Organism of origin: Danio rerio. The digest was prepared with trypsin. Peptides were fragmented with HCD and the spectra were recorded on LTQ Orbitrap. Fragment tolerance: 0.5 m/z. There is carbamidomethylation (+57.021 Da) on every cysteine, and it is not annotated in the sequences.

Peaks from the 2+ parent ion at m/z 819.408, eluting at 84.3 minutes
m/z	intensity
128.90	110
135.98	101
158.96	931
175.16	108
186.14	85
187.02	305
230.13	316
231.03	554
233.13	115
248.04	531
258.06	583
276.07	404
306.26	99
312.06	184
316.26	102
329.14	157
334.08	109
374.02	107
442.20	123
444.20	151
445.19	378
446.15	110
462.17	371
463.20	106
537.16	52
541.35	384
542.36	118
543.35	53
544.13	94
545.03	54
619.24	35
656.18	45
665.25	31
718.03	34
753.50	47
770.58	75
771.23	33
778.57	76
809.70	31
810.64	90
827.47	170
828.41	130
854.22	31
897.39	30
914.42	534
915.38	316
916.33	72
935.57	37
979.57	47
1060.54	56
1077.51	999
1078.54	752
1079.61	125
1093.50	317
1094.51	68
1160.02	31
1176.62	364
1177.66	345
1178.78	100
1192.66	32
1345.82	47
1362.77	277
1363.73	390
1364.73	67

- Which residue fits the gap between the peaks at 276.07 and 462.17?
  The spacing comes out at 186.10. That corresponds to tryptophan (W), residue mass 186.08.

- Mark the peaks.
  - 175.16: y1
- 329.14: y3
- 442.20: y4
- 541.35: y5
- 827.47: y8
- 914.42: y9
- 1077.51: y10
- 1176.62: y11
- 1362.77: y12
- 276.07: b2
- 462.17: b3
- 312.06: y3-17
- 753.50: y7-17
- 897.39: y9-17
- 1060.54: y10-17
- 258.06: b2-18
- 444.20: b3-18
- 445.19: b3-17
- 544.13: b4-17
- 248.04: a2
- 810.64: parent-18^2
- 135.98: imm Y
- 158.96: imm W
- 446.15: b3-17+i
- 463.20: b3+i
- 542.36: y5+i
- 915.38: y9+i
- 1078.54: y10+i

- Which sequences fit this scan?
  QFWVYSGNDVLGPR (prob. 99%)

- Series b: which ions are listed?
  b2 and b3.